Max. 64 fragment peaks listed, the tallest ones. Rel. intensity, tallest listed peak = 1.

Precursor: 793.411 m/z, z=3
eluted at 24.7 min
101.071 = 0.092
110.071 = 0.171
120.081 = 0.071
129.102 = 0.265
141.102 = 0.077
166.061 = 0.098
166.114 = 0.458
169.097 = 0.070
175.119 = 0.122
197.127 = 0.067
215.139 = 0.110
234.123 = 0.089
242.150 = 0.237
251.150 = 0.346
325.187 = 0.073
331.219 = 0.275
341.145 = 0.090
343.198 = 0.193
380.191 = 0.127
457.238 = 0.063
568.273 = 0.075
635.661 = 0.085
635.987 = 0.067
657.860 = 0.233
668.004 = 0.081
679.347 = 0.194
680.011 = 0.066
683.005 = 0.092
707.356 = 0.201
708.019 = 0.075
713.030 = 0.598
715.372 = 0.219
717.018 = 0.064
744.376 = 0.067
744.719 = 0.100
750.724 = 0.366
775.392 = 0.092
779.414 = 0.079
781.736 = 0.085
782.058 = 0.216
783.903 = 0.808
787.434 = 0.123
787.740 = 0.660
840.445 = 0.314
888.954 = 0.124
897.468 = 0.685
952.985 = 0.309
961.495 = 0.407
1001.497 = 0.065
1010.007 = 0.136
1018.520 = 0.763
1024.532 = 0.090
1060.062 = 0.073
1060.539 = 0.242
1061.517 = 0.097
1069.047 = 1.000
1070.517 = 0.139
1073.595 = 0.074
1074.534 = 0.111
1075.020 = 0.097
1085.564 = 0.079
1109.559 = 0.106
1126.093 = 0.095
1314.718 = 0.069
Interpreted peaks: 175.119 y1, 331.219 y2, 166.114 y2^2+, 1314.718 y12, 657.860 y12^2+, 715.372 y13^2+, 783.903 y14^2+, 840.445 y15^2+, 897.468 y16^2+, 961.495 y17^2+, 1018.520 y18^2+, 1069.047 y19^2+, 713.030 y19^3+, 750.724 y20^3+, 242.150 b3, 343.198 b4, 457.238 b5, 568.273 b11^2+, 775.392 y14-NH3^2+, 888.954 y16-NH3^2+, 952.985 y17-NH3^2+, 1010.007 y18-NH3^2+, 325.187 b4-H2O, 101.071 a2, 787.740 parent-NH3^3+, 197.127 internal-IT-H2O, 215.139 internal-IT, 251.150 internal-IH, 110.071 imm(H)
Putative IDs:
* GAITNQNIHDALTAQGVEVDRR - 0.99
Mods: none
Molecular formula: C98H164N34O35
Bond coverage: 12 of 21
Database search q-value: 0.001
Protein: Large ribosomal subunit protein bL9 (rplI, B2URE5)
Protein positions: 94-115
Species: Akkermansia muciniphila
Precursor neutral mass: 2377.211 Da
Order not shown by the fragments: G1-A2, L12-D20

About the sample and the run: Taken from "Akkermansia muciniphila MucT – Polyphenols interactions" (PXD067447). The biological source of the sample is Akkermansia muciniphila ATCC BAA-835. The sample: strain: MucT (ATCC BAA-835); material: cells; medium: basal medium; treatment: vehicle control; time: 12 h. enzyme=trypsin. Fragmentation by HCD; spectra measured on Orbitrap Exploris 480.